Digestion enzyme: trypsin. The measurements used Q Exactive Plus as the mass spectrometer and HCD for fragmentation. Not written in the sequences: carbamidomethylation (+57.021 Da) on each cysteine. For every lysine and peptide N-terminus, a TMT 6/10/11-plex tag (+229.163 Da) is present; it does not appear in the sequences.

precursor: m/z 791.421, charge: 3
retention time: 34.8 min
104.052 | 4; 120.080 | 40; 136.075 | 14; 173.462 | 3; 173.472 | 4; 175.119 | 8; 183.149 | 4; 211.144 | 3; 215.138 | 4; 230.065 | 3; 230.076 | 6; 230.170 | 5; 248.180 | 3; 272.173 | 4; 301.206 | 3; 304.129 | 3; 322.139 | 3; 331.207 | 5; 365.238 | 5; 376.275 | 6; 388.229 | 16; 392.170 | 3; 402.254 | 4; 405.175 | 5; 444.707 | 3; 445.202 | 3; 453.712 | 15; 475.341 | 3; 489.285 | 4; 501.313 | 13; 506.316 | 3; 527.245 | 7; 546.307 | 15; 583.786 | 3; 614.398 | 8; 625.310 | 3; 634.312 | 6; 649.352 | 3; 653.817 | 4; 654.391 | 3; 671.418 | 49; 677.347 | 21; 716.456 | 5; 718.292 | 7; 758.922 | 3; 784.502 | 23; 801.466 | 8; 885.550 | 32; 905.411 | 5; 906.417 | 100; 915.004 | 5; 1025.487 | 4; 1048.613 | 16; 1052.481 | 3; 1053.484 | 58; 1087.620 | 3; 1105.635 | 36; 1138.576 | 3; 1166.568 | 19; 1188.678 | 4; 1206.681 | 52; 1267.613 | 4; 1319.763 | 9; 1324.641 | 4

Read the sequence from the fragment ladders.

Since the precursor at m/z 791.421 has charge 3+, its neutral mass is 2371.241 Da.

The y-ion series, read from the C-terminus, with a start of 19.018 (water plus a proton):
y1 175.119: +156.101 = R
y ion 331.207: +156.088 = a gap, perhaps R, or G + V
y ion 388.229: +57.022 = G
y ion 501.313: +113.084 = L/I
y ion 614.398: +113.085 = L/I
y ion 671.418: +57.020 = G
y ion 784.502: +113.084 = L/I
y ion 885.550: +101.048 = T
y ion 1048.613: +163.063 = Y
y ion 1105.635: +57.022 = G
y ion 1206.681: +101.046 = T
y ion 1319.763: +113.082 = L/I
Remainder from the last y ion to MH+: 1052.49 = unidentified residues

b series read N-terminus first; origin at a proton (1.007):
b1 301.206: +300.199 = A with the terminal +229.16
b2 402.254: +101.048 = T
b3 489.285: +87.031 = S
b4 546.307: +57.022 = G
b5 677.347: +131.040 = M
b7 906.417: +229.070 = a gap, perhaps D + N
b8 1053.484: +147.067 = F
b9 1166.568: +113.084 = L/I
b10 1267.613: +101.045 = T
b11 1324.641: +57.028 = G

These singly charged ions give only part of the sequence: ATSGM[229.070 Da]FLTGYTLGLLG[156.088 Da]R. L stands for leucine or isoleucine, which have the same mass.

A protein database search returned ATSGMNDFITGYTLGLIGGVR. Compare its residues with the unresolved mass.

ND accounts for the 229.070 gap (calc. 229.070).
GV accounts for the 156.088 gap (calc. 156.090).
Peptide mass: 2371.241 Da (calculated).

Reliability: 99%
Fragment assignments:
Imm-M: 104.05
Imm-F: 120.08
Imm-Y: 136.08
y1: 175.12
IT internal: 215.14
ND internal: 230.08
whole tag: 230.17
b1: 301.21
TGY-H2O internal: 304.13
TGY internal: 322.14
y3: 331.21
y4: 388.23
b2: 402.25
b3: 489.29
y5: 501.31
b4: 546.31
y6: 614.40
a5: 649.35
y7-NH3: 654.39
y7: 671.42
b5: 677.35
y8: 784.50
y9: 885.55
b7: 906.42
a8: 1025.49
y10: 1048.61
b8: 1053.48
y11-H2O: 1087.62
y11: 1105.64
a9: 1138.58
b9: 1166.57
y12-H2O: 1188.68
y12: 1206.68
b10: 1267.61
y13: 1319.76
b11: 1324.64